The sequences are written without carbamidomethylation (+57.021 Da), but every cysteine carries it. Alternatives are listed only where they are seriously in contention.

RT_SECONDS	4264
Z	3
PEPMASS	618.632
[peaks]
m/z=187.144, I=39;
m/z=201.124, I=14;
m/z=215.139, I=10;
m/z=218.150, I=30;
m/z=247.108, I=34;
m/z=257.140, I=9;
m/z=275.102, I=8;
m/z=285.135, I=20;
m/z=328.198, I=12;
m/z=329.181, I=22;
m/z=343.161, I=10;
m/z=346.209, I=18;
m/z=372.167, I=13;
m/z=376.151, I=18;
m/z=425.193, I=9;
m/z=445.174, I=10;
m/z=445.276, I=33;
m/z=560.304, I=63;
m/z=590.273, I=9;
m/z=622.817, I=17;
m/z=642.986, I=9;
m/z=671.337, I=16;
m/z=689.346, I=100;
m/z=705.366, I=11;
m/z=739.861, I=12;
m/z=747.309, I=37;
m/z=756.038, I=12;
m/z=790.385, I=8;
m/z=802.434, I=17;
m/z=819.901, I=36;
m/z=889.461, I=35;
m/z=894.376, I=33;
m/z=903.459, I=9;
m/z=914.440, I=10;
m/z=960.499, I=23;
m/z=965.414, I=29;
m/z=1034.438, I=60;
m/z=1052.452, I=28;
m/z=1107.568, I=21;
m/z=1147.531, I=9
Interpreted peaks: y2 +AK at 218.150, y3 +Q at 346.209, y4 +V at 445.276, y5 +D at 560.304, y6 +E at 689.346, y7 +L at 802.434, y8 +S at 889.461, y9 +A at 960.499, y10 +F at 1107.568, y11^2 +H at 622.817, y13^2 +SF at 739.861, y14^2 +T at 790.385, b2 +[-17.0265]-QY at 275.102, b3 +T at 376.151, b6 +SFH at 747.309, b7 +F at 894.376, b8 +A at 965.414, b9 +S at 1052.452, y2-17 at 201.124, y3-18 at 328.198, y3-17 at 329.181, y6-18 at 671.337, b4-18 at 445.174, b9-18 at 1034.438, a2 at 247.108, internal FH-28 at 257.140, internal FH at 285.135, internal DVQ at 343.161, internal SFH at 372.167
Peptide call: [-17.0265]-QYTSFHFASLEDVQAK
ID confidence: very high, 99%
Competing matches: none close
PTMs: cyclisation to pyroglutamate on the N-terminus | Monoisotopic mass: 1852.8632 Da | Matched intensity: 82% | Cleavages seen: 12 of 15 | Species: Homo sapiens

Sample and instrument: Sample origin: Homo sapiens. Sample conditions: material: exosomes (extracellular vesicles) from AML blasts; clinical group: acute myeloid leukemia; method: LC-MS/MS, Q Exactive. The sample was digested using trypsin. Fragmentation used: HCD.